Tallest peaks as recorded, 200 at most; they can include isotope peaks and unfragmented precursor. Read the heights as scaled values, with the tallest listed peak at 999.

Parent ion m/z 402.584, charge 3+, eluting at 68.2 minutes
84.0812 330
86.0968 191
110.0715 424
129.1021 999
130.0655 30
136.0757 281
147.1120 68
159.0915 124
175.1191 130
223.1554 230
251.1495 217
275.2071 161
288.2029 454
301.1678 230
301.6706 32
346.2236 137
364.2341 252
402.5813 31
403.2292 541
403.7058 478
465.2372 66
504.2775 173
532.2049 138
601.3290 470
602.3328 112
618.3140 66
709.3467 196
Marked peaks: 84.0812 = immonium K-NH3 | 86.0968 = immonium L/I | 110.0715 = immonium H | 175.1191 = y1 | 223.1554 = a2 | 251.1495 = b2 | 288.2029 = y2 | 301.1678 = y5²⁺ | 301.6706 = y5²⁺ M+1 | 346.2236 = b3-H2O | 364.2341 = b3 | 402.5813 = precursor³⁺ | 504.2775 = y4 | 601.3290 = y5 | 602.3328 = y5 M+1
Proposed peptides: {"HILIKPSEIR": 0.99}
Molecular formula: C55H96N16O14
Matched intensity: 52%
Bond coverage: 6 of 9
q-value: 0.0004

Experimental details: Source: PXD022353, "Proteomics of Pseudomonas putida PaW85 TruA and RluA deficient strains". The origin of the sample is Pseudomonas putida KT2440. Sample details: strain: PaW85 (KT2440 isogenic); material: whole cells; genotype: wild type; medium: M9 glucose + casamino acids; time: mid-log phase. The digest was prepared with trypsin. Data were collected on LTQ Orbitrap XL.